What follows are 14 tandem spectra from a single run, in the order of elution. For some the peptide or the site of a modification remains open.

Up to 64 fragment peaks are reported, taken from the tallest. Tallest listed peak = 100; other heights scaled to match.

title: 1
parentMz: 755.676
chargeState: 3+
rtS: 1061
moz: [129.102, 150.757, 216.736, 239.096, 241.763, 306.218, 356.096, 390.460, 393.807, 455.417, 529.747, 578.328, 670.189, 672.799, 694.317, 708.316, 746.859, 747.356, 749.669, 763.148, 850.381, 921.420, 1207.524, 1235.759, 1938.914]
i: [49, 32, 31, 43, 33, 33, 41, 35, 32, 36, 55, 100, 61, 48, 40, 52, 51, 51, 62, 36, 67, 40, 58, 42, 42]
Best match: SEHRPAAVDEDHASGSGDNSVK
Estimated confidence: about even, 60%
Other contenders: anything else [about even, 40%]
Fragment matches: {"129.102": "y1-18", "529.747": "y11^2+", "672.799": "b12^2+", "708.316": "b13^2+", "749.669": "p-18^3+", "850.381": "y9", "921.420": "y10", "1207.524": "b11"}

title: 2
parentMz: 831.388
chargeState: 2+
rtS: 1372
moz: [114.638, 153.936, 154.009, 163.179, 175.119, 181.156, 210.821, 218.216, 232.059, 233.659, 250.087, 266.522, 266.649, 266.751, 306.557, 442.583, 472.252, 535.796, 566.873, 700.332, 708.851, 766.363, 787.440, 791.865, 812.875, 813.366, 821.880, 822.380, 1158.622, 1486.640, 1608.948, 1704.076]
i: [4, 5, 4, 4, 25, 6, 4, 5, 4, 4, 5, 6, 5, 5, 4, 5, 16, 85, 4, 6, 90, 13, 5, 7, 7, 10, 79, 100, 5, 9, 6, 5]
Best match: no reliable match

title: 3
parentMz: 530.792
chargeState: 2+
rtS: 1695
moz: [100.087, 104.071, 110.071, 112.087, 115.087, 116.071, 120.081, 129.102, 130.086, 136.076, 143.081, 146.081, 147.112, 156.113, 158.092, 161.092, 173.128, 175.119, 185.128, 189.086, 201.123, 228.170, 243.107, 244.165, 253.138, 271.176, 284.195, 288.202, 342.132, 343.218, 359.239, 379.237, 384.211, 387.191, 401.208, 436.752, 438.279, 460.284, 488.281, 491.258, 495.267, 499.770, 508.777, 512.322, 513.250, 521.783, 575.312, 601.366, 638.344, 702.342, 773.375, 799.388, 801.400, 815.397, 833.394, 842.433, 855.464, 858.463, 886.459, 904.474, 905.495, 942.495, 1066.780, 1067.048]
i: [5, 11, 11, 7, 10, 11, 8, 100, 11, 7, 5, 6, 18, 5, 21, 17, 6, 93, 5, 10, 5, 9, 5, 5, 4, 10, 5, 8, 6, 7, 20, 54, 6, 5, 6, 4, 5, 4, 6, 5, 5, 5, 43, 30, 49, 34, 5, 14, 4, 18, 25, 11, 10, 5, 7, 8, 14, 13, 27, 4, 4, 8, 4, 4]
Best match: TSDRLEAIR
Estimated confidence: almost certain, 98%
Mods: none | Theoretical neutral mass: 1059.5673 Da | Bonds covered: 7 of 8
Fragment matches: {"112.087": "Imm-R-17", "158.092": "y1-17", "161.092": "a2", "175.119": "y1", "185.128": "int. AI", "189.086": "b2", "271.176": "y2-17", "288.202": "y2", "359.239": "y3", "379.237": "y6^2+", "387.191": "b7^2+", "436.752": "y7^2+", "488.281": "y4", "521.783": "p-18^2+", "601.366": "y5", "702.342": "b6", "773.375": "b7", "855.464": "y7-17", "858.463": "a8", "886.459": "b8", "942.495": "y8-17"}

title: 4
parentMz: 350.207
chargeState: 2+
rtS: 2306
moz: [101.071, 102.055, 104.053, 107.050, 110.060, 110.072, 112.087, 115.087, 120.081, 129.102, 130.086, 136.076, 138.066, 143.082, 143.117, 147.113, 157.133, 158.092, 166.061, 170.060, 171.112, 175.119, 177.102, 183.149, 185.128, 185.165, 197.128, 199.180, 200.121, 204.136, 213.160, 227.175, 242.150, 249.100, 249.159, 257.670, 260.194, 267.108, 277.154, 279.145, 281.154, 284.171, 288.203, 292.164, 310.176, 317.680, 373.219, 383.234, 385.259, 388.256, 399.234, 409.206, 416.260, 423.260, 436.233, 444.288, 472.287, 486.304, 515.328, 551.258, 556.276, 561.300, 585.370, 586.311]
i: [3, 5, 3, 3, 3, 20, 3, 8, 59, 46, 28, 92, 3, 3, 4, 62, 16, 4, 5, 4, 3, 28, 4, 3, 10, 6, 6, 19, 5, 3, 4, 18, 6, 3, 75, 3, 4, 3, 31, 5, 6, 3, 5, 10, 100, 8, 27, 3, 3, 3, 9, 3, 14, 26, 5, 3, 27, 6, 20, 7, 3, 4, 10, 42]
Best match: not identified

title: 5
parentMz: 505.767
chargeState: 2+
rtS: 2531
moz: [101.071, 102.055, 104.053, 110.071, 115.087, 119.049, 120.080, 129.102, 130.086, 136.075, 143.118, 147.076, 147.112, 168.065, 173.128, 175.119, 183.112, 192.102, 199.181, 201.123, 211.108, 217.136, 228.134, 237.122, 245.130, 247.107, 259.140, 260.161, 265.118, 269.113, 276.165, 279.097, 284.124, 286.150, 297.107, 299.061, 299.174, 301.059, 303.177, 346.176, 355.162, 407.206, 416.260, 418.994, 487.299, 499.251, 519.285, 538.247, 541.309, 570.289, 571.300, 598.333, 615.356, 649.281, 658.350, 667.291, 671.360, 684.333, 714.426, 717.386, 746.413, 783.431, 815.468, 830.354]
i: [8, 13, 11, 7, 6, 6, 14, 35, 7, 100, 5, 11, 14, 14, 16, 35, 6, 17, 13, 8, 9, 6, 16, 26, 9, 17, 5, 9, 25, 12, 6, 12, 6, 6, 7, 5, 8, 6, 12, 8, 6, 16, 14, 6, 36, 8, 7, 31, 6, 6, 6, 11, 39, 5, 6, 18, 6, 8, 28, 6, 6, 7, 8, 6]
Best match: none found

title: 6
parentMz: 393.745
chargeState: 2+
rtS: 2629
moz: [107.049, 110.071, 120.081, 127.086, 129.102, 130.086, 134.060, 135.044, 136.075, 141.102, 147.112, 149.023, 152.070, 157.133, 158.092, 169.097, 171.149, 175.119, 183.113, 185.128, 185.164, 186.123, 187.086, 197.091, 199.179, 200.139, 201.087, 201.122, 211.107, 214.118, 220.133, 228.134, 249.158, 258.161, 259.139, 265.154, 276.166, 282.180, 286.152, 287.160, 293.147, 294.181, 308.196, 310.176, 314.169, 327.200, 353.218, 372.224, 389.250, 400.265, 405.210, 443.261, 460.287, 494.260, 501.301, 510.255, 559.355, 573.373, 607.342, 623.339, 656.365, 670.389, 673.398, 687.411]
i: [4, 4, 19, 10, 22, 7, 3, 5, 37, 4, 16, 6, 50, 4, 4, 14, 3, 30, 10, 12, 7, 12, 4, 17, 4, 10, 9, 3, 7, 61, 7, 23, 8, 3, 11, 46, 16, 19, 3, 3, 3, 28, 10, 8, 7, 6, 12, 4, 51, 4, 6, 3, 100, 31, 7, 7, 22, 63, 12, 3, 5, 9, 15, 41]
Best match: LNVALTR
Estimated confidence: about even, 60%
Other contenders: VNIALTR [less likely, 30%]
Another sequence also explains some of the peaks.
Fragment matches (first sequence): {"158.092": "y1-17", "175.119": "y1", "200.139": "a2", "211.107": "b2-17", "228.134": "b2", "259.139": "y2-17", "276.166": "y2", "310.176": "b3-17", "327.200": "b3", "372.224": "y3-17", "389.250": "y3", "443.261": "y4-17", "460.287": "y4", "559.355": "y5", "656.365": "y6-17", "673.398": "y6"}

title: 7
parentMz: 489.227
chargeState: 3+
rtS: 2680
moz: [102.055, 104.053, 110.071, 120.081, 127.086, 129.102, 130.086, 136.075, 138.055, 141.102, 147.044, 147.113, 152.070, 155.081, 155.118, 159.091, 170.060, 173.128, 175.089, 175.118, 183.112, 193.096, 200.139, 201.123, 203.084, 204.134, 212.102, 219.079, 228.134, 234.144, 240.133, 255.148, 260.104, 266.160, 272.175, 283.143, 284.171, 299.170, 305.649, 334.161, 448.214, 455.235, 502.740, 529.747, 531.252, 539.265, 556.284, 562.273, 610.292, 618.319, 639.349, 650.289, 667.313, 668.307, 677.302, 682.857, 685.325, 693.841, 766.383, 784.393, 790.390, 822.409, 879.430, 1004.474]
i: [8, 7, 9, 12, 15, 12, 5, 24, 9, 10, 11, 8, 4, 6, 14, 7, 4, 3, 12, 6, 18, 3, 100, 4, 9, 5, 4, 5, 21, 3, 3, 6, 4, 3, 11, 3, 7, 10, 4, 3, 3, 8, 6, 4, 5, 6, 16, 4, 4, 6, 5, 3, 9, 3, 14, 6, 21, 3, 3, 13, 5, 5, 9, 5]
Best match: not identified

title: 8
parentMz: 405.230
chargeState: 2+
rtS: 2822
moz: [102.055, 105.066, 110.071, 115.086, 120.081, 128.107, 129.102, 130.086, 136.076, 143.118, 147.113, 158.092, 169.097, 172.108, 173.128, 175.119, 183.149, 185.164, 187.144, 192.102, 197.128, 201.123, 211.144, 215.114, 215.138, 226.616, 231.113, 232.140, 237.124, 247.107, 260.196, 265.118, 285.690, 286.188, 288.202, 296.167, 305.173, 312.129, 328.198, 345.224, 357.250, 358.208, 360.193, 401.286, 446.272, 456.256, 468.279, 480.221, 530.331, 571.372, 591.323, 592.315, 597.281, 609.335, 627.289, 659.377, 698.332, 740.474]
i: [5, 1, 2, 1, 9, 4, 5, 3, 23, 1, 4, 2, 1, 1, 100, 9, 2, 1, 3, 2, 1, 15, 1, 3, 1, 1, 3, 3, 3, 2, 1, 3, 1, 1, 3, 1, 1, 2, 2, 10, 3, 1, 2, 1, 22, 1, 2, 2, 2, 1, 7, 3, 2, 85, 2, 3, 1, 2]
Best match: SIYTLGR
Estimated confidence: highly likely, 90%
Mods: none | Theoretical neutral mass: 808.4443 Da | Bonds covered: 5 of 6
Fragment matches: {"136.076": "Imm-Y", "158.092": "y1-17", "173.128": "a2", "175.119": "y1", "187.144": "int. TL-28", "197.128": "int. TL-18", "201.123": "b2", "215.114": "y2-17", "215.138": "int. TL", "232.140": "y2", "237.124": "int. YT-28", "247.107": "int. YT-18", "265.118": "int. YT", "296.167": "y5-18^2+", "305.173": "y5^2+", "328.198": "y3-17", "345.224": "y3", "446.272": "y4", "591.323": "y5-18", "609.335": "y5"}
Probable co-eluting peptide: SSHPAFVEPLK (3+), giving y1 147.113, y2 260.196, b3 312.129, y3 357.250, b5 480.221, b6 627.289

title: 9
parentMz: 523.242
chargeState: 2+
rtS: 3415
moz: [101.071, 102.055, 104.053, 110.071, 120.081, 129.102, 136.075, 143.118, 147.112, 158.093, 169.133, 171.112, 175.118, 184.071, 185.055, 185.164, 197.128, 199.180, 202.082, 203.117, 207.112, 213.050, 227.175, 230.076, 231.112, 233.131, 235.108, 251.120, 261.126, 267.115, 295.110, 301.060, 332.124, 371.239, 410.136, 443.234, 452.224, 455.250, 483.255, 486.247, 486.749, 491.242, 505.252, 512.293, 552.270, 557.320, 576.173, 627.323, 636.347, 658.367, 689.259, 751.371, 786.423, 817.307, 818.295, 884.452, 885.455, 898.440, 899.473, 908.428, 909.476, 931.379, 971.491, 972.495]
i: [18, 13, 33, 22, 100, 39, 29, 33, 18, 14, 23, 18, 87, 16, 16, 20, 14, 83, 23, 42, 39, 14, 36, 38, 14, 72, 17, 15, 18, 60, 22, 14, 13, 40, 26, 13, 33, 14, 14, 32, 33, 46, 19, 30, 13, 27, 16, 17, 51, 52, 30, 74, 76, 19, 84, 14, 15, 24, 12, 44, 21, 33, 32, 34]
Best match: M(+15.99)FDLAYNR
Estimated confidence: more likely than not, 75%
Other contenders: anything else [less likely, 25%]
Fragment matches: {"104.053": "Imm-M", "120.081": "Imm-F", "136.075": "Imm-Y", "158.093": "y1-17", "175.118": "y1", "231.112": "b2-64", "267.115": "a2", "295.110": "b2", "410.136": "b3", "452.224": "y3", "491.242": "p-64^2+", "505.252": "y4-18", "636.347": "y5", "751.371": "y6", "898.440": "y7"}

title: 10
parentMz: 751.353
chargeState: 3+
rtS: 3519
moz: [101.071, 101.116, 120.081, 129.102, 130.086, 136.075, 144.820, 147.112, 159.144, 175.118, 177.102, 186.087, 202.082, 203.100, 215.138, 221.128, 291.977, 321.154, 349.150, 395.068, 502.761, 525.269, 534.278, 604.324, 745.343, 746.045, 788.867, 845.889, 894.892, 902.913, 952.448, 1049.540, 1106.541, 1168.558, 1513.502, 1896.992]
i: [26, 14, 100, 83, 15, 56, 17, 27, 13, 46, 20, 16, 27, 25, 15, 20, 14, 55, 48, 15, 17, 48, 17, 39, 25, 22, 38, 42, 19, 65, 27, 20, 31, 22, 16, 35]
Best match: SGGFVNNSYSADSAYKGESIAK
Estimated confidence: highly likely, 90%
Mods: none | Theoretical neutral mass: 2251.0393 Da | Bonds covered: 8 of 21
Fragment matches: {"120.081": "Imm-F", "129.102": "y1-18", "130.086": "y1-17", "136.075": "Imm-Y", "147.112": "y1", "202.082": "b3", "321.154": "a4", "349.150": "b4", "604.324": "y6", "745.343": "p-18^3+", "788.867": "y15^2+", "845.889": "y16^2+", "902.913": "y17^2+", "952.448": "y18^2+", "1168.558": "y11"}

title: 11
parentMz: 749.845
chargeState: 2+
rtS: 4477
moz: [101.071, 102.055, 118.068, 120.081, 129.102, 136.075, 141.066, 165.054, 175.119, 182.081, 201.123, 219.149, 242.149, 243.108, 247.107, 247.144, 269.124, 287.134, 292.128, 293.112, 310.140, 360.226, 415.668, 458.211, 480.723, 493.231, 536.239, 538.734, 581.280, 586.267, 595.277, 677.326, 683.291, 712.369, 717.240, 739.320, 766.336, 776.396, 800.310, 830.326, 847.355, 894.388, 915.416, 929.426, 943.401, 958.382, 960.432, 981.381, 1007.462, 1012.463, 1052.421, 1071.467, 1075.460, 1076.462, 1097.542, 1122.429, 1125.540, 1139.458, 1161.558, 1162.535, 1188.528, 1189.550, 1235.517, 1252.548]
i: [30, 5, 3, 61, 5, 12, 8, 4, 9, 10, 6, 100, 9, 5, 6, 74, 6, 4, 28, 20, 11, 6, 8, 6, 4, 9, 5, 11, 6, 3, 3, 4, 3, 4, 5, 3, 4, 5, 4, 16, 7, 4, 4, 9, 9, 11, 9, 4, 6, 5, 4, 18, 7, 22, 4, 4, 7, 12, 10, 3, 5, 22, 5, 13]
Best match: unassigned

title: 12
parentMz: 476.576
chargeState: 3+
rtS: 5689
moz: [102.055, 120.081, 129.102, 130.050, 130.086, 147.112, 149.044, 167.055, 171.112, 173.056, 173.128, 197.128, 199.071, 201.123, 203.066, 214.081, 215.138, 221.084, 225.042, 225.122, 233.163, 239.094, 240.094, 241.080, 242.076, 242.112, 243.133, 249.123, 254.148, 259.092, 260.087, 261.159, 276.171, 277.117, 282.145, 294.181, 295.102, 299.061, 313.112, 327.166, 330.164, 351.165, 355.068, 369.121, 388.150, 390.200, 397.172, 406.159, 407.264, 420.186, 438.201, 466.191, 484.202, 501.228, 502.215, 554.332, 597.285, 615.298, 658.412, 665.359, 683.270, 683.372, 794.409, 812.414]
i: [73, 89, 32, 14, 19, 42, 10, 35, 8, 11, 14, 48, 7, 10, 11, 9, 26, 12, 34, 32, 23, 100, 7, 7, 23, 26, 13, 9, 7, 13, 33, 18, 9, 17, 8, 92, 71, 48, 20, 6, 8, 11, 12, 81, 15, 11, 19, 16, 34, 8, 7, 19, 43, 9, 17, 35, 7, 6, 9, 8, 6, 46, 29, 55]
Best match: unassigned

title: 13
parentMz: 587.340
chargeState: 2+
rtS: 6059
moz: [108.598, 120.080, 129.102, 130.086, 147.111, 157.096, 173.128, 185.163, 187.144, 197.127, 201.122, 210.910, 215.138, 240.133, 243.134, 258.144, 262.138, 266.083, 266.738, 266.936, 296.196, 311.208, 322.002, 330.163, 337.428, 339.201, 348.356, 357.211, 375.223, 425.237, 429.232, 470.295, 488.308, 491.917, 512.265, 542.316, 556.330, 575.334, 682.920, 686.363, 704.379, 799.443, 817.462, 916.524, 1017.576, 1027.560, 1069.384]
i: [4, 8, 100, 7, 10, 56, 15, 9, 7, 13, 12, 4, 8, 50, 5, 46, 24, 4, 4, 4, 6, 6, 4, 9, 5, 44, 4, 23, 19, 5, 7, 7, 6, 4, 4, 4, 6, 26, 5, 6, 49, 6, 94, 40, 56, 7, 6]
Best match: no peptide assigned

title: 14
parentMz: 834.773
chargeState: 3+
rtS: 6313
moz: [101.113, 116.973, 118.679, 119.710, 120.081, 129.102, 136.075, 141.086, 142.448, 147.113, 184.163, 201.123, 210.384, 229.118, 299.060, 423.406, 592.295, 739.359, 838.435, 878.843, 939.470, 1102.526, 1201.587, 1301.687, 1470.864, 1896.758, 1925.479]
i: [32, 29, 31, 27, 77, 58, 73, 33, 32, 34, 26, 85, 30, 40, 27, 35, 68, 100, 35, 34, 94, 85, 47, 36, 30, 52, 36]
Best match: GSGLGAEIVGTFVLVYTVFSATDAK
Estimated confidence: highly likely, 90%
Mods: none | Theoretical neutral mass: 2501.3054 Da | Bonds covered: 7 of 24
Fragment matches: {"120.081": "Imm-F", "129.102": "y1-18", "136.075": "Imm-Y", "147.113": "y1", "201.123": "y2-17", "592.295": "y6", "739.359": "y7", "838.435": "y8", "939.470": "y9", "1102.526": "y10", "1201.587": "y11", "1301.687": "b14"}

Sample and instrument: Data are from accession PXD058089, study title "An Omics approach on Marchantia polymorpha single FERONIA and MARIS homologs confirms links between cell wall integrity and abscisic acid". Sampled organism(s): Marchantia polymorpha. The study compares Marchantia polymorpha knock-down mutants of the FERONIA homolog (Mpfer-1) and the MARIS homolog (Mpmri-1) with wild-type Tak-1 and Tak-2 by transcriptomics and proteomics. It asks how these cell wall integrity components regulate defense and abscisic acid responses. Experimental condition: run type: fraction series; material: thallus with rhizoids; pooled conditions: Tak-1, Tak-2, Mpfer-1, Mpmri-1; extract: strong cation exchange fractionation; fraction: SCX fraction 8. Proteolysis was carried out with trypsin. Tandem mass spectra were obtained on Q Exactive Plus by means of HCD fragmentation.